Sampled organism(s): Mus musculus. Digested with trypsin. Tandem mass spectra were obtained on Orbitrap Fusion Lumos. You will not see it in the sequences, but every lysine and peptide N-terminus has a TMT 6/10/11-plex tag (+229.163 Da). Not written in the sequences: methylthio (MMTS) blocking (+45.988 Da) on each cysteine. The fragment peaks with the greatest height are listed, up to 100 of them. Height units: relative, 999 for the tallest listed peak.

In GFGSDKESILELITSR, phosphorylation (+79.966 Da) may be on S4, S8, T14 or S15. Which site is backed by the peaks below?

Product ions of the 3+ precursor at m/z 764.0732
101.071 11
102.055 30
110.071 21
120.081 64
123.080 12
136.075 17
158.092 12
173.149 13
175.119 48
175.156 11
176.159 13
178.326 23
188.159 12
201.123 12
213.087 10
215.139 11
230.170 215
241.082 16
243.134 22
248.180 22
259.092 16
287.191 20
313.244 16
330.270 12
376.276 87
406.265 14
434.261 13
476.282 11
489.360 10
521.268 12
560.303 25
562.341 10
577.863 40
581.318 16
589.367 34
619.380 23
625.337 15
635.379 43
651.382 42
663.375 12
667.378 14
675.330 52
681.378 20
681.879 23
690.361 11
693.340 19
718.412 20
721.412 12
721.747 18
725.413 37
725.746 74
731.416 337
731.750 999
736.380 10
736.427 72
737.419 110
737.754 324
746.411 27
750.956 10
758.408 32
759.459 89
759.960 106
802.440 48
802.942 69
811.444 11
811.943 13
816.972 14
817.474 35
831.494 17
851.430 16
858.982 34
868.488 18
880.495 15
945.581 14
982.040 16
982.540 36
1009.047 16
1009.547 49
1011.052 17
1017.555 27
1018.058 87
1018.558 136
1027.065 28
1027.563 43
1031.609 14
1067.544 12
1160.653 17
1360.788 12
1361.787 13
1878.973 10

The modification must be on S4, not on S8, to fit y11²⁺ at 759.459, y12²⁺ at 816.972 and y10 at 1160.653. The ions y5 at 589.367, y6 at 718.412 and y11²⁺ at 759.459 fit S4 and not T14. Looking at y5 at 589.367, y6 at 718.412 and y11²⁺ at 759.459, the match is with S4, not with S15. GFGS(ph)DKESILELITSR, modified at S4.

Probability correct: 99%
Explained peaks:
- 102.055: Imm-E
- 120.081: Imm-F
- 158.092: y1-NH3
- 175.119: y1
- 230.170: tag ion
- 287.191: b1
- 406.265: a2
- 434.261: b2
- 476.282: y4
- 560.303: b4-H3PO4
- 581.318: b7-H3PO4²⁺
- 589.367: y5
- 675.330: b5-H3PO4
- 681.378: b9-H3PO4²⁺
- 681.879: b9-H3PO4²⁺ 13C
- 718.412: y6
- 731.416: p-H3PO4³⁺
- 759.459: y11²⁺
- 759.960: y11²⁺ 13C
- 802.440: b11-H3PO4²⁺
- 802.942: b11-H3PO4²⁺ 13C
- 816.972: y12²⁺
- 831.494: y7
- 851.430: b11²⁺
- 858.982: b12-H3PO4²⁺
- 1031.609: y9
- 1160.653: y10